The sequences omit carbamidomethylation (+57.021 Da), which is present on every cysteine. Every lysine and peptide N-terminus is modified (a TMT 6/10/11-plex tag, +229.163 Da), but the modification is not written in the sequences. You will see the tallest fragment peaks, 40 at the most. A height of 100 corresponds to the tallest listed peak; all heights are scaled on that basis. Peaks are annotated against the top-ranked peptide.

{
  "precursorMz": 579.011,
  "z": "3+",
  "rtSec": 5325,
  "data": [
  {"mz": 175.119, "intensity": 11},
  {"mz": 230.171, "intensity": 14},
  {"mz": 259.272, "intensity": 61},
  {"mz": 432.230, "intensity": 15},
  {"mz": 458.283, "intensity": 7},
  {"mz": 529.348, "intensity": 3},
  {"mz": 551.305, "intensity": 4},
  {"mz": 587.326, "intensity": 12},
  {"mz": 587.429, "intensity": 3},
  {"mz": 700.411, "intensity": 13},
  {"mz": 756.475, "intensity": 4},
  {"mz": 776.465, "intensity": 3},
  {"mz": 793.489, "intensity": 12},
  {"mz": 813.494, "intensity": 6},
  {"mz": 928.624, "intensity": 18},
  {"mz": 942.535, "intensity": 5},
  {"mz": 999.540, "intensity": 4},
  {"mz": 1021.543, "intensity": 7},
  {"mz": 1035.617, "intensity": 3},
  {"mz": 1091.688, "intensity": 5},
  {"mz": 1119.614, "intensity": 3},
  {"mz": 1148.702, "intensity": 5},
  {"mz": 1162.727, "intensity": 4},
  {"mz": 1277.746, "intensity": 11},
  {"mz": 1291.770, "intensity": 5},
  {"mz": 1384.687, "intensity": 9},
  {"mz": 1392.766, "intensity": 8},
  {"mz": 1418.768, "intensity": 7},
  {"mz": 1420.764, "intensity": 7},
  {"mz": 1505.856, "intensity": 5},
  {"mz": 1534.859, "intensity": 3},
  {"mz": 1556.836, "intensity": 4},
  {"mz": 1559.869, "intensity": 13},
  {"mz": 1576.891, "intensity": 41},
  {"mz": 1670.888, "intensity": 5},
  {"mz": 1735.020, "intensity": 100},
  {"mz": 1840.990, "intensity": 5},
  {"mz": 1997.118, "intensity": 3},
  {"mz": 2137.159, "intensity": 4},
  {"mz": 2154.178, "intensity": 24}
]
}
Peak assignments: 175.119 [y1]; 230.171 [tag ion]; 458.283 [b2]; 587.326 [b3]; 700.411 [b4]; 776.465 [y4-NH3]; 793.489 [y4]; 813.494 [b5]; 942.535 [b6]; 1035.617 [y6]; 1148.702 [y7]; 1277.746 [y8]; 1392.766 [y9]; 1735.020 [parent]
Candidate: LDELLENFKR (near certain)
Chemical formula: C73[13C]8H133N17[15N]2O22; Monoisotopic mass: 1734.0082 Da; Cleavages seen: 7 of 9; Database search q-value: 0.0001; Source protein: Acireductone dioxygenase (mtnD, O31669); Location: 89-98; Species: Bacillus subtilis

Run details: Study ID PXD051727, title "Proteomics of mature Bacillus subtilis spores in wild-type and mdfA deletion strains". Sample origin: Bacillus subtilis PY79. Sample conditions: strain: PY79; material: mature spores; extract: high pH reversed-phase peptide fraction; fraction: 6. Cleaved with trypsin. Data acquired on Orbitrap Fusion.